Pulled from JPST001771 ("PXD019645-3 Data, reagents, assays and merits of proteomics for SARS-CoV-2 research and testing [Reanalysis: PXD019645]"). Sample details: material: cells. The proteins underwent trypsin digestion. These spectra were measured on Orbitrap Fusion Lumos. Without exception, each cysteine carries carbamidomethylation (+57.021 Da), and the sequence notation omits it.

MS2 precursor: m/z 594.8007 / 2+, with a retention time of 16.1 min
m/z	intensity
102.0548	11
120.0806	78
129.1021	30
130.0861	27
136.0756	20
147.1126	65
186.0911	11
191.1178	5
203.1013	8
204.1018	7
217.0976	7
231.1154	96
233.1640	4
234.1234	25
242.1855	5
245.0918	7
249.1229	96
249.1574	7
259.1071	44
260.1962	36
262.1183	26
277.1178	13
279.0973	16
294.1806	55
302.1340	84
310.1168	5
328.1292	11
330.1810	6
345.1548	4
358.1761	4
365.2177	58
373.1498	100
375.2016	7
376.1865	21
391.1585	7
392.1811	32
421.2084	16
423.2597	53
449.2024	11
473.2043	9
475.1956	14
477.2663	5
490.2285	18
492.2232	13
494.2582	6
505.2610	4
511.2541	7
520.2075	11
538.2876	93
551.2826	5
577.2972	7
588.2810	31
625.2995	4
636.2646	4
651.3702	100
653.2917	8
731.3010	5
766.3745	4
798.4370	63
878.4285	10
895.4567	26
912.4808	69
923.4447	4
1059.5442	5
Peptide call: EFNFLDYLK (confidence 99%)
Mods: none
Calculated mass: 1187.5863 Da
Precursor mass error: +0.5 ppm
Matched intensity: 66%
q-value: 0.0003
Measured neutral mass: 1187.587 Da
Marked peaks:
y1 147.11
y2 260.20
y3 423.26
y4 538.29
y5 651.37
y6 798.44
y7 912.48
y8 1059.54
b2 277.12
b3 391.16
y1-18 129.10
y1-17 130.09
y2-18 242.19
y7-17 895.46
b2-18 259.11
b3-18 373.15
a1 102.05
a2 249.12
int FN-28 234.12
int FN 262.12
int DY 279.10
int NFL 375.20
int FLD 376.19
int LDY 392.18
int NFLD 490.23
int LDYL 505.26
F immonium 120.08
Y immonium 136.08